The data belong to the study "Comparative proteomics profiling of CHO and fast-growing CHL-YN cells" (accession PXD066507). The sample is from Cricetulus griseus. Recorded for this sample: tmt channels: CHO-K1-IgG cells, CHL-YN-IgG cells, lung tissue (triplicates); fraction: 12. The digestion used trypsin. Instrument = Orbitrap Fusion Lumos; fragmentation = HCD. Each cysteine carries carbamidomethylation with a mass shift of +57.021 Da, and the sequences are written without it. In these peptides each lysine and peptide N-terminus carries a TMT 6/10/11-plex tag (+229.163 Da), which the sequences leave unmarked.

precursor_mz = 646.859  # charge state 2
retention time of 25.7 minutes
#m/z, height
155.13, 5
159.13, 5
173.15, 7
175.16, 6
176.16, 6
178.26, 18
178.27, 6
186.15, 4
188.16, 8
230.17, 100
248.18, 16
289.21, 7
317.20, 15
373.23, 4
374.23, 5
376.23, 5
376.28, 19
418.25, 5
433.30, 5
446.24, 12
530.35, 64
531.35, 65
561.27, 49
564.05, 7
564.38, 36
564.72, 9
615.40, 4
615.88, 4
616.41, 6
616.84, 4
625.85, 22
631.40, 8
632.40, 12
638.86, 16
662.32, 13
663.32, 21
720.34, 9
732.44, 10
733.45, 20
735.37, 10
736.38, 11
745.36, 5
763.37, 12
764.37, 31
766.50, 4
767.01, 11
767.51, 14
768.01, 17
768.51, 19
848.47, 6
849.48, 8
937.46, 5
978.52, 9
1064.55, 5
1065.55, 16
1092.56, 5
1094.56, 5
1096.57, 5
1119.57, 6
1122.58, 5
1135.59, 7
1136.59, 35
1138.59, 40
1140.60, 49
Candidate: SEDTTPGK, 0.99
PTMs: only the fixed ones; Molecular formula: C49[13C]8H95N11[15N]2O20; Calculated monoisotopic mass: 1291.7025 Da; Share of listed intensity explained: 34%; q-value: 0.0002; Observed mass: 1291.703 Da; Order taken from the database: none
Peak annotations:
mz,ion
230.17,whole tag
530.35,y3
561.27,b3
376.28,y1
317.20,b1
662.32,b4
763.37,b5
446.24,b2
732.44,y5
735.37,a5
631.40,y4
289.21,a1
418.25,a2
745.36,b5-H2O
433.30,y2